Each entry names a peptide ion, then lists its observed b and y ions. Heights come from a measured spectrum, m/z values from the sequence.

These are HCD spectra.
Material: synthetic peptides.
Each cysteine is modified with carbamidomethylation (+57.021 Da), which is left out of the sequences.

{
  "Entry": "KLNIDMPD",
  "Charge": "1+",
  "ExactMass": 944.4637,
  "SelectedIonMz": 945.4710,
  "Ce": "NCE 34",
  "msms": [[231.098, 69, "y2"], [242.186, 20, "b2"], [356.229, 40, "b3"], [362.138, 17, "y3"], [469.313, 57, "b4"], [584.340, 100, "b5"], [715.381, 88, "b6"], [812.433, 7, "b7"]]
}

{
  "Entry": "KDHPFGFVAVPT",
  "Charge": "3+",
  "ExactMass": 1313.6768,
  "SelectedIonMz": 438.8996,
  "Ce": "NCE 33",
  "msms": [[120.066, 2, "y1"], [217.118, 100, "y2"], [381.188, 5, "b3"], [415.203, 10, "b7 2+"], [464.737, 9, "b8 2+"], [500.256, 5, "b9 2+"], [682.331, 1, "b6"], [829.399, 6, "b7"], [928.468, 4, "b8"], [999.505, 8, "b9"]]
}

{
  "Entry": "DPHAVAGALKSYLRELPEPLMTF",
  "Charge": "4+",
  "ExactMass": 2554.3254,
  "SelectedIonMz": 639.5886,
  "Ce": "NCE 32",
  "msms": [[166.086, 100, "y1"], [213.087, 3, "b2"], [267.134, 82, "y2"], [350.146, 8, "b3"], [398.174, 4, "y3"], [421.183, 7, "b4"], [520.251, 16, "b5"], [574.649, 11, "b16 3+"], [575.308, 4, "y14 3+"], [591.289, 6, "b6"], [607.000, 5, "b17 3+"], [608.311, 2, "y5"], [650.014, 47, "b18 3+"], [673.363, 2, "y11 2+"], [682.365, 60, "b19 3+"], [719.347, 6, "b8"], [720.060, 16, "b20 3+"], [832.431, 7, "b9"], [861.470, 16, "b16 2+"], [862.458, 4, "y14 2+"], [947.491, 8, "y8"], [960.526, 5, "b10"], [974.518, 47, "b18 2+"], [1079.586, 24, "b20 2+"]]
}

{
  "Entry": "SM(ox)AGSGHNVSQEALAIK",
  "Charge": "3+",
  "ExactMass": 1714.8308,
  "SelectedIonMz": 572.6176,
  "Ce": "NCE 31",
  "msms": [[147.113, 21, "y1"], [235.075, 51, "b2"], [260.197, 18, "y2"], [306.112, 11, "b3"], [322.626, 3, "b7 2+"], [331.234, 18, "y3"], [379.648, 9, "b8 2+"], [429.182, 2, "b9 2+"], [444.318, 9, "y4"], [507.187, 2, "b6"], [515.355, 11, "y5"], [536.727, 1, "b11 2+"], [601.249, 4, "b12 2+"], [633.844, 5, "y12 2+"], [636.767, 6, "b13 2+"], [644.398, 12, "y6"], [677.360, 7, "y13 2+"], [693.309, 1, "b14 2+"], [705.870, 33, "y14 2+"], [741.389, 100, "y15 2+"], [758.289, 2, "b8"], [772.456, 10, "y7"], [814.907, 1, "y16 2+"], [857.357, 2, "b9"], [859.488, 46, "y8"], [958.557, 14, "y9"], [1072.600, 16, "y10"]]
}

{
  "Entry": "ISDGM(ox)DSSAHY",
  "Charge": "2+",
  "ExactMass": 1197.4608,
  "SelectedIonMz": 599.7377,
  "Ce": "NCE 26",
  "msms": [[182.081, 4, "y1"], [201.123, 51, "b2"], [316.150, 8, "b3"], [319.140, 16, "y2"], [373.172, 4, "b4"], [390.177, 5, "y3"], [413.655, 5, "y7 2+"], [442.166, 9, "y8 2+"], [477.209, 13, "y4"], [499.680, 21, "y9 2+"], [509.201, 18, "b10 2+"], [520.207, 6, "b5"], [543.196, 49, "y10 2+"], [564.241, 21, "y5"], [635.234, 4, "b6"], [679.268, 32, "y6"], [722.266, 1, "b7"], [826.304, 12, "y7"], [880.335, 3, "b9"], [883.325, 41, "y8"], [998.352, 91, "y9"], [1017.394, 2, "b10"], [1085.384, 100, "y10"]]
}

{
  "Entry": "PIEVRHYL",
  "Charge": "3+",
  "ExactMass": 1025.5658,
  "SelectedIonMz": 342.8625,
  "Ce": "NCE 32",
  "msms": [[132.102, 36, "y1"], [211.144, 25, "b2"], [295.165, 20, "y2"], [298.182, 16, "b5 2+"], [340.187, 19, "b3"], [344.200, 10, "y5 2+"], [366.711, 16, "b6 2+"], [408.722, 17, "y6 2+"], [432.224, 13, "y3"], [439.255, 8, "b4"], [465.264, 8, "y7 2+"], [588.325, 17, "y4"], [595.356, 57, "b5"], [687.394, 55, "y5"], [732.415, 12, "b6"], [816.436, 100, "y6"]]
}

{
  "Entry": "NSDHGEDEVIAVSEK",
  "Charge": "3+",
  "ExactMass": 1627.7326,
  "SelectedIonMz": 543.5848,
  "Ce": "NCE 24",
  "msms": [[147.113, 2, "y1"], [202.082, 1, "b2"], [267.150, 2, "y5 2+"], [276.155, 2, "y2"], [323.692, 31, "y6 2+"], [363.187, 17, "y3"], [373.226, 5, "y7 2+"], [378.133, 3, "b7 2+"], [442.654, 25, "b8 2+"], [454.168, 1, "b4"], [462.256, 35, "y4"], [492.189, 22, "b9 2+"], [533.293, 99, "y5"], [548.731, 9, "b10 2+"], [584.249, 5, "b11 2+"], [640.232, 3, "b6"], [646.377, 100, "y6"], [714.336, 3, "y13 2+"], [745.445, 14, "y7"], [755.259, 7, "b7"], [757.852, 5, "y14 2+"], [874.488, 1, "y8"], [884.302, 77, "b8"], [983.370, 76, "b9"], [1096.454, 3, "b10"], [1167.491, 2, "b11"]]
}

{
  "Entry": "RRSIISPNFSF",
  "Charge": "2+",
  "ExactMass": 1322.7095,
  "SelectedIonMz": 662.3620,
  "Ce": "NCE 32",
  "msms": [[166.086, 39, "y1"], [253.118, 45, "y2"], [313.210, 7, "b2"], [313.708, 2, "b5 2+"], [357.224, 14, "b6 2+"], [400.187, 8, "y3"], [400.242, 2, "b3"], [405.751, 6, "b7 2+"], [462.772, 100, "b8 2+"], [513.326, 7, "b4"], [536.307, 41, "b9 2+"], [579.823, 58, "b10 2+"], [611.282, 22, "y5"], [626.410, 13, "b5"], [698.314, 11, "y6"], [713.442, 4, "b6"], [924.537, 22, "b8"], [1071.606, 7, "b9"], [1167.616, 4, "y10"]]
}

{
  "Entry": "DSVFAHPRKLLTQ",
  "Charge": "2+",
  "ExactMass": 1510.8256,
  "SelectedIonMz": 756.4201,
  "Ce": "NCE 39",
  "msms": [[147.076, 40, "y1"], [203.066, 31, "b2"], [248.124, 29, "y2"], [302.135, 33, "b3"], [361.208, 2, "y3"], [449.203, 11, "b4"], [496.804, 9, "y8 2+"], [519.778, 4, "b9 2+"], [520.240, 4, "b5"], [532.322, 4, "y9 2+"], [576.320, 6, "b10 2+"], [602.387, 6, "y5"], [605.856, 3, "y10 2+"], [632.862, 3, "b11 2+"], [655.391, 2, "y11 2+"], [657.299, 8, "b6"], [698.907, 1, "y12 2+"], [758.488, 7, "y6"], [855.541, 100, "y7"], [910.453, 3, "b8"], [992.600, 32, "y8"], [1038.548, 5, "b9"], [1063.637, 31, "y9"], [1151.632, 4, "b10"], [1210.705, 22, "y10"], [1264.716, 1, "b11"], [1309.774, 2, "y11"]]
}

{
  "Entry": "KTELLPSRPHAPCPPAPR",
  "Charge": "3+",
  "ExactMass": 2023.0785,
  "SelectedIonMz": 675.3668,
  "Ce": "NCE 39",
  "msms": [[175.119, 89, "y1"], [230.150, 13, "b2"], [272.172, 17, "y2"], [359.193, 8, "b3"], [440.262, 6, "y4"], [537.314, 34, "y5"], [550.277, 9, "y10 2+"], [720.370, 100, "y13 2+"], [776.912, 40, "y14 2+"], [794.398, 47, "y7"], [833.454, 45, "y15 2+"], [865.435, 21, "y8"], [897.975, 55, "y16 2+"], [948.499, 53, "y17 2+"], [1002.494, 6, "y9"], [1099.547, 45, "y10"]]
}

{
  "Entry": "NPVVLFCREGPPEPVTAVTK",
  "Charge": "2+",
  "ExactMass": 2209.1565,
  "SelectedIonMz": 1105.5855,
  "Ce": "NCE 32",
  "msms": [[147.113, 13, "y1"], [212.103, 28, "b2"], [248.160, 45, "y2"], [311.171, 100, "b3"], [347.229, 28, "y3"], [410.240, 84, "b4"], [418.266, 28, "y4"], [519.314, 51, "y5"], [523.324, 28, "b5"], [715.435, 68, "y7"], [748.372, 16, "b13 2+"], [896.956, 14, "b16 2+"], [950.503, 12, "y17 2+"], [986.524, 20, "b8"], [1000.038, 15, "y18 2+"], [1038.583, 37, "y10"], [1048.564, 26, "y19 2+"], [1095.604, 13, "y11"], [1115.567, 39, "b9"], [1172.588, 88, "b10"], [1269.641, 14, "b11"], [1380.748, 12, "y13"], [1495.736, 86, "b13"], [1687.847, 25, "y15"], [1691.857, 26, "b15"], [1800.931, 16, "y16"]]
}

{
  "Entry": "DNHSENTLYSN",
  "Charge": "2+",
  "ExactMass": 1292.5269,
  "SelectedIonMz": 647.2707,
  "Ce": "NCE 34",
  "msms": [[133.061, 100, "y1"], [220.093, 74, "y2"], [230.077, 6, "b2"], [349.130, 14, "b6 2+"], [367.136, 28, "b3"], [383.156, 24, "y3"], [399.654, 30, "b7 2+"], [454.168, 21, "b4"], [496.240, 3, "y4"], [583.211, 23, "b5"], [697.254, 28, "b6"], [798.301, 89, "b7"], [911.385, 47, "b8"], [1074.449, 8, "b9"]]
}

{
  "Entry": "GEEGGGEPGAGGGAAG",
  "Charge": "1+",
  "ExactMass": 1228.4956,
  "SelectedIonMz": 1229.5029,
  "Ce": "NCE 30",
  "msms": [[187.071, 2, "b2"], [389.178, 2, "y6"], [430.157, 2, "b5"], [460.215, 2, "y7"], [517.237, 1, "y8"], [614.289, 100, "y9"], [616.221, 3, "b7"], [713.274, 1, "b8"], [770.295, 2, "b9"], [841.332, 9, "b10"], [898.354, 3, "b11"], [914.396, 1, "y13"], [955.375, 2, "b12"], [1012.397, 2, "b13"], [1083.434, 3, "b14"], [1154.471, 3, "b15"]]
}